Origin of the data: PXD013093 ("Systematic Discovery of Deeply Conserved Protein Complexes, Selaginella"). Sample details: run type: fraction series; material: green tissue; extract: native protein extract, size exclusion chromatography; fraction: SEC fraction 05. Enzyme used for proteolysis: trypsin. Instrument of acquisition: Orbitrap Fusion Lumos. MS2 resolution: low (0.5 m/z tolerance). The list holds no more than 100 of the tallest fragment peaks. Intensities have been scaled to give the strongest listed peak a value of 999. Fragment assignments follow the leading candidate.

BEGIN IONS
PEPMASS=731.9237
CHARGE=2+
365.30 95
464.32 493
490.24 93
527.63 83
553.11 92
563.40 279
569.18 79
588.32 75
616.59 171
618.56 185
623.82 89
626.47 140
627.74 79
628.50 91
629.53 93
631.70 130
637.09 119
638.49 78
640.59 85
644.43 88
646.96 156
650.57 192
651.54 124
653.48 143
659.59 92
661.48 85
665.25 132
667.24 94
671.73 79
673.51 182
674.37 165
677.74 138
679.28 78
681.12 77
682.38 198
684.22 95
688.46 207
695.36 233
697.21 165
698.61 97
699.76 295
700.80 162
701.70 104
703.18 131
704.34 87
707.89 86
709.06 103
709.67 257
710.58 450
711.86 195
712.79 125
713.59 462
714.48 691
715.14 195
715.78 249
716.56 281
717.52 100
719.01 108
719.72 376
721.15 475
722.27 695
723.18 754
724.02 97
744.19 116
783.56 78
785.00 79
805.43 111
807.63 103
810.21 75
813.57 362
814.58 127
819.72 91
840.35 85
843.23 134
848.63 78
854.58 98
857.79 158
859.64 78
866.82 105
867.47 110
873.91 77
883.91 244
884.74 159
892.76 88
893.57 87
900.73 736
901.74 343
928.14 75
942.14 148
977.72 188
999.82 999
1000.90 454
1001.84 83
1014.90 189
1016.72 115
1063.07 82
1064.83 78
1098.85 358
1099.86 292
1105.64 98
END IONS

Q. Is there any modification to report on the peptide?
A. Nope.

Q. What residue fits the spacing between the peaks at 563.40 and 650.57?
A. The separation is 87.17, consistent with serine (S) at residue mass 87.03.

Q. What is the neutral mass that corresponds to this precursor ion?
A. 1461.833 Da, from (m/z − 1.00728) × 2.

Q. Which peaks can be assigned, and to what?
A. [(716.56, "y7"), (813.57, "y8"), (900.73, "y9"), (999.82, "y10"), (1098.85, "y11"), (365.30, "b4"), (464.32, "b5"), (563.40, "b6"), (650.57, "b7"), (723.18, "parent-H2O++"), (717.52, "y7 iso1"), (814.58, "y8 iso1"), (901.74, "y9 iso1"), (1000.90, "y10 iso1"), (1099.86, "y11 iso1")]

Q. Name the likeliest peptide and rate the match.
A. GIGHVVSPANSLAIK
Assignment confidence: 0.99

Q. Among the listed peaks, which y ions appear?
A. y7, y8, y9, y10 and y11.

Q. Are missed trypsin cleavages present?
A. No, none.

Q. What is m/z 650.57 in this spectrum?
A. m/z 650.57 is assigned as b7, that is, the first 7 residues (GIGHVVS), charge 1+.

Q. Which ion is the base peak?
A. It is y10 at m/z 999.82: the last 10 residues (VSPANSLAIK), charge 1+.